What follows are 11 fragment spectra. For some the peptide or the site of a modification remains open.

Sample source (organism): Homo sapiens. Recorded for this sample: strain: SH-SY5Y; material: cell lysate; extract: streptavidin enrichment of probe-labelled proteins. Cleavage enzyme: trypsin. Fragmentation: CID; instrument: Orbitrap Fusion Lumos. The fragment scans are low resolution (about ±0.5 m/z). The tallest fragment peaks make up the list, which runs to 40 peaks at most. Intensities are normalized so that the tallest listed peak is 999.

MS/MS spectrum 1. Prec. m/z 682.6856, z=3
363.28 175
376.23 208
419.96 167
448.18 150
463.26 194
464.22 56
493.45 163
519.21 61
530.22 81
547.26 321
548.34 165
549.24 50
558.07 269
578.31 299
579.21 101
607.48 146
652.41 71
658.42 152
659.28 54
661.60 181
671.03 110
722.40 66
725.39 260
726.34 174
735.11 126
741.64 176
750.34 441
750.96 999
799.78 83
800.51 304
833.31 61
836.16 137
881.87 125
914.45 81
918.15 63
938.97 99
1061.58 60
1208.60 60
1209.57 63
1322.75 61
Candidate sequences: {"AVNYVGAGTVEFIM(+15.99)DSK(+229.16)": "99%"}
Error: +0.4 ppm; Observed mass: 2045.035 Da
Ions assigned: 376.23: y1, 463.26: y2, 578.31: y3, 725.39: y4, 363.28: y4(2+), 419.96: y5(2+), 493.45: y6(2+), 607.48: y8(2+), 750.34: y12(2+), 799.78: y13(2+), 881.87: y14(2+), 938.97: y15(2+), 448.18: b4, 547.26: b5, 833.31: b9, 1061.58: b11, 1208.60: b12, 661.60: b13(2+), 735.11: b14(2+), 836.16: b16(2+), 530.22: b5-NH3, 914.45: b10-H2O, 652.41: b13-H2O(2+), 519.21: a5, 464.22: y2 isotope, 579.21: y3 isotope

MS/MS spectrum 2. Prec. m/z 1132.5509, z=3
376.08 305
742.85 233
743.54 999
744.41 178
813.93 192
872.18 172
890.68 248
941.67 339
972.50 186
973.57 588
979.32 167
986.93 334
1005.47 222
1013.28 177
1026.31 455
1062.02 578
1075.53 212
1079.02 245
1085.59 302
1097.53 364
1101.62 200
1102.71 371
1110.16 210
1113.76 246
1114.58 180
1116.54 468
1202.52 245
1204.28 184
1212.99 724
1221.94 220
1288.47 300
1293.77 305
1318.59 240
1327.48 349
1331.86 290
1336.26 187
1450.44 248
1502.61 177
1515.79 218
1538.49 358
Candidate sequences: {"ALESSEELLETANQTLQAMDSEDFPQAAK(+229.16)": "90%"}
Error: +0.6 ppm; Observed mass: 3394.631 Da
Ions assigned: 376.08: y1, 743.54: y5, 1005.47: y7, 1538.49: y12, 1062.02: y17(2+), 1097.53: y18(2+), 1212.99: y20(2+), 972.50: b9, 1101.62: b10, 1202.52: b11, 1515.79: b14, 1327.48: b24(2+), 1079.02: b20-H2O(2+), 890.68: y14(2+) or y6, 744.41: y5 isotope

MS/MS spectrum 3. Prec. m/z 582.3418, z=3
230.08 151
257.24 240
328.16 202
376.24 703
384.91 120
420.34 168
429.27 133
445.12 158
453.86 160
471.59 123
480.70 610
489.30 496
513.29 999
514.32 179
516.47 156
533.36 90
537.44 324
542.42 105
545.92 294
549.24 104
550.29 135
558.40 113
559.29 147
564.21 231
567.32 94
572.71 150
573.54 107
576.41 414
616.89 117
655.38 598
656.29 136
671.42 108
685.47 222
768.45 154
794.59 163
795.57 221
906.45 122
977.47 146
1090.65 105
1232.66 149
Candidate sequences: {"(+229.16)-KSNFAEALAAHK(+229.16)": "50%", "K(+229.16)SNFAEALAAHK(+229.16)": "45%"}
The site of the modification is ambiguous.
Observed mass: 1744.004 Da
Ions assigned under the best match: 376.24: y1, 513.29: y2, 257.24: y2(2+), 655.38: y4, 328.16: y4(2+), 768.45: y5, 384.91: y5(2+), 420.34: y6(2+), 559.29: b3, 906.45: b6, 453.86: b6(2+), 977.47: b7, 489.30: b7(2+), 1090.65: b8, 545.92: b8(2+), 1232.66: b10, 616.89: b10(2+), 567.32: y3-NH3, 480.70: b7-H2O(2+) or b7-NH3(2+), 685.47: b11(2+) or y11-H2O(2+), 576.41: precursor-H2O(3+), 514.32: y2 isotope, 656.29: y4 isotope

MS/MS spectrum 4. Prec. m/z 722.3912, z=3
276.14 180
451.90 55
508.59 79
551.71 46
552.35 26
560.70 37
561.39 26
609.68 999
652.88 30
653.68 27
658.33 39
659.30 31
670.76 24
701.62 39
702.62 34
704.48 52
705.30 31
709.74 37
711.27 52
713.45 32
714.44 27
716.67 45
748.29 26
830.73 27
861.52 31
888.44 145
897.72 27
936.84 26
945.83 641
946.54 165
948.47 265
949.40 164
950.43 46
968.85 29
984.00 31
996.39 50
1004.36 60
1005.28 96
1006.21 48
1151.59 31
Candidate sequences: {"(+229.16)-AK(+229.16)PFLSN(+0.98)SLGGQDDTR": "95%"}
Error: -0.6 ppm; Observed mass: 2164.152 Da
Ions assigned: 276.14: y2, 748.29: y7, 861.52: y8, 948.47: y9, 658.33: b2, 451.90: b4(2+), 609.68: b7(2+), 652.88: b8(2+), 830.73: b12(2+), 888.44: b13(2+), 945.83: b14(2+), 949.40: y9 isotope

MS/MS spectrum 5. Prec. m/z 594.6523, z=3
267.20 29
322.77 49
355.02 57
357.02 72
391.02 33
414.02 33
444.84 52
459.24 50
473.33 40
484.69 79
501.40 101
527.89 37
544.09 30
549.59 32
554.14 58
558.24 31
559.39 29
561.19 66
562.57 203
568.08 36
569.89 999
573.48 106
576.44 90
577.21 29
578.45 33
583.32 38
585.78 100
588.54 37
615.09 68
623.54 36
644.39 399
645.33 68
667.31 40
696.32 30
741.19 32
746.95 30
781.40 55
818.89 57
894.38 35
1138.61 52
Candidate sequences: {"K(+229.16)TGQPM(+15.99)INLYTDR": "95%"}
Error: +0.3 ppm; Observed mass: 1780.935 Da
Ions assigned: 554.14: y4, 667.31: y5, 781.40: y6, 894.38: y7, 1138.61: y9, 569.89: y9(2+), 459.24: b2, 644.39: b4, 322.77: b4(2+), 444.84: b6(2+), 501.40: b7(2+), 558.24: b8(2+), 696.32: b10(2+), 746.95: b11(2+), 645.33: b4 isotope

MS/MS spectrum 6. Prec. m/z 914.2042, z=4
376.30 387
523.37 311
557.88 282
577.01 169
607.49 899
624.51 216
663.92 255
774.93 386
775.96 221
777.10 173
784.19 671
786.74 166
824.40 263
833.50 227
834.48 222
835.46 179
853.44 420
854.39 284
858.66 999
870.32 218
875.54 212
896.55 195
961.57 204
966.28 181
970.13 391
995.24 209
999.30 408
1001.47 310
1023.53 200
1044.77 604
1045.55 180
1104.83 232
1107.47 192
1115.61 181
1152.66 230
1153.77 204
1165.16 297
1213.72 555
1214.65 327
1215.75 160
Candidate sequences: {"(+229.16)-SPEEVTELVLDNC(+57.02)LC(+57.02)VN(+0.98)GEIEGLNDTFK(+229.16)": "85%", "(+229.16)-SPEEVTELVLDN(+0.98)C(+57.02)LC(+57.02)VNGEIEGLNDTFK(+229.16)": "5%"}
Error: -0.5 ppm; Observed mass: 3652.788 Da
Ions assigned under the best match: 376.30: y1, 523.37: y2, 624.51: y3, 853.44: y5, 1023.53: y7, 1152.66: y8, 577.01: y8(2+), 784.19: y12(2+), 833.50: y13(2+), 970.13: y15(2+), 1107.47: y17(2+), 1001.47: b7, 557.88: b8(2+), 1213.72: b9, 858.66: b13(2+), 995.24: b15(2+), 1044.77: b16(2+), 854.39: y5 isotope, 1153.77: y8 isotope, 1214.65: b9 isotope

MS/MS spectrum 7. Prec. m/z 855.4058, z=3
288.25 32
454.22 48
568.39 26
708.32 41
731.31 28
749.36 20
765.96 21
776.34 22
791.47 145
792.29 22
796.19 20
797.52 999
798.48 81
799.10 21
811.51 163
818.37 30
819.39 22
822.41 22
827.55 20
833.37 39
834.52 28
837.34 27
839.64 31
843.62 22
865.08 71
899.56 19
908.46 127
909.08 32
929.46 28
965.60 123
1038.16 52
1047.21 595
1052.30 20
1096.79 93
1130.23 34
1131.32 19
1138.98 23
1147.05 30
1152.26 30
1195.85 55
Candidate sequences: {"SSPTVYNSPTDK(+229.16)EDYM(+15.99)TDLR": "99%"}
Error: +0.2 ppm; Observed mass: 2563.196 Da
Ions assigned: 288.25: y2, 929.46: y7, 708.32: y9(2+), 765.96: y10(2+), 865.08: y12(2+), 908.46: y13(2+), 965.60: y14(2+), 1047.21: y15(2+), 1096.79: y16(2+), 1147.05: y17(2+), 797.52: y18(3+), 749.36: b7, 1138.98: b18(2+), 1038.16: y15-H2O(2+), 791.47: y18-H2O(3+), 454.22: b5-H2O

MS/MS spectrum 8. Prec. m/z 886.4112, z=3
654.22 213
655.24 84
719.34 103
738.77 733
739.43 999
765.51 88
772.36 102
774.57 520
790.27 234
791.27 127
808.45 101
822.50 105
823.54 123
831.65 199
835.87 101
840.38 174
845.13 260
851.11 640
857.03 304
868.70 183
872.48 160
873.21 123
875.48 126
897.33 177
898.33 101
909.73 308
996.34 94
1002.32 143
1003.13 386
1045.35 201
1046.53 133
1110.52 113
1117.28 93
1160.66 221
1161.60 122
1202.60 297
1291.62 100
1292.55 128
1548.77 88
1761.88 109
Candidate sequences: {"(+229.16)-VYINYYDMNAANVGWNN(+0.98)STFA": "50%", "(+229.16)-VYINYYDMNAANVGWN(+0.98)NSTFA": "35%"}
The site of the modification is ambiguous.
Observed mass: 2656.212 Da
Ions assigned under the best match: 654.22: y6, 840.38: y7, 897.33: y8, 996.34: y9, 1110.52: y10, 719.34: b4, 1045.35: b6, 1291.62: b8, 738.77: b10(2+), 774.57: b11(2+), 831.65: b12(2+), 909.73: b14(2+), 1002.32: b15(2+), 1117.28: b17(2+), 765.51: b11-H2O(2+), 822.50: b12-H2O(2+) or y7-H2O, 1160.66: b18(2+) or b7, 655.24: y6 isotope, 898.33: y8 isotope, 1046.53: b6 isotope

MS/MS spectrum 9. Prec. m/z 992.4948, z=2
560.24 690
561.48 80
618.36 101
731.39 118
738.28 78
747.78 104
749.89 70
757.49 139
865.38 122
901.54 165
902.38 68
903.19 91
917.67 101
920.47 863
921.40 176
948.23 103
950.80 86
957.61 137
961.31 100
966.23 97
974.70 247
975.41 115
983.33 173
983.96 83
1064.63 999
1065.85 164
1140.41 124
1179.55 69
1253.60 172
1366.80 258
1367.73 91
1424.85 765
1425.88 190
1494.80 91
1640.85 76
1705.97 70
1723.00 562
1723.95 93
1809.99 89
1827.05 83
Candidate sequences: {"(+229.16)-NTDGSTDYGILQIN(+0.98)SR": "98%"}
Error: +0.1 ppm; Observed mass: 1982.975 Da
Ions assigned: 618.36: y5, 731.39: y6, 901.54: y8, 1064.63: y9, 1179.55: y10, 1424.85: y13, 1640.85: y15, 560.24: b3, 920.47: b7, 1140.41: b9, 1253.60: b10, 1366.80: b11, 1494.80: b12, 1723.00: b14, 1809.99: b15, 1705.97: b14-NH3, 983.33: precursor-H2O(2+), 921.40: b7 isotope, 1425.88: y13 isotope, 1723.95: b14 isotope

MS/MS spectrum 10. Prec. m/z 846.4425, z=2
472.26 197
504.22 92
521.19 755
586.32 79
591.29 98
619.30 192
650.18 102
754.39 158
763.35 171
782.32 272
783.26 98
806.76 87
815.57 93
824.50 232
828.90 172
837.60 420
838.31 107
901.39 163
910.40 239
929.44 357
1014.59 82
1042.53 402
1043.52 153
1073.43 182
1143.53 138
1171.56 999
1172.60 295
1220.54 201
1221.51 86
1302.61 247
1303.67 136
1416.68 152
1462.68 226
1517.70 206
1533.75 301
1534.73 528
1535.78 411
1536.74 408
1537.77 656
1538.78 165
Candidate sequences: {"K(+229.16)NFYFLEMNTR": "99%"}
Error: +0.0 ppm; Observed mass: 1690.870 Da
Ions assigned: 521.19: y4, 650.18: y5, 763.35: y6, 910.40: y7, 1073.43: y8, 1220.54: y9, 472.26: b2, 619.30: b3, 782.32: b4, 929.44: b5, 1042.53: b6, 1171.56: b7, 586.32: b7(2+), 1302.61: b8, 1416.68: b9, 1517.70: b10, 504.22: y4-NH3, 591.29: a3, 754.39: a4, 1014.59: a6, 837.60: precursor-H2O(2+), 783.26: b4 isotope, 1043.52: b6 isotope, 1172.60: b7 isotope, 1221.51: y9 isotope, 1303.67: b8 isotope

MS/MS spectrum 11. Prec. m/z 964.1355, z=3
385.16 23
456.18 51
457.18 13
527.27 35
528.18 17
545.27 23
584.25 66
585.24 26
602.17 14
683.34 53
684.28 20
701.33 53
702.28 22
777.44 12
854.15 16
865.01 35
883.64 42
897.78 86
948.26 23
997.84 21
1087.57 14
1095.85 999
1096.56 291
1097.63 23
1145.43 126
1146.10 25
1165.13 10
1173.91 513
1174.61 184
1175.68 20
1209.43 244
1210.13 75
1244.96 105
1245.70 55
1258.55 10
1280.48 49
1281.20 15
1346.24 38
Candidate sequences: {"SIMAAAGVPVVEGYHGEDQSDQC(+57.02)LK(+229.16)": "90%"}
Error: +0.2 ppm; Observed mass: 2889.385 Da
Ions assigned: 777.44: y4, 997.84: y15(2+), 1095.85: y17(2+), 1145.43: y18(2+), 1173.91: y19(2+), 1209.43: y20(2+), 1244.96: y21(2+), 1280.48: y22(2+), 545.27: b6, 701.33: b8, 385.16: b4-H2O, 456.18: b5-H2O, 527.27: b6-H2O, 584.25: b7-H2O, 683.34: b8-H2O, 897.78: y23(3+) or b10, 457.18: b5-H2O isotope, 528.18: b6-H2O isotope, 585.24: b7-H2O isotope, 684.28: b8-H2O isotope, 702.28: b8 isotope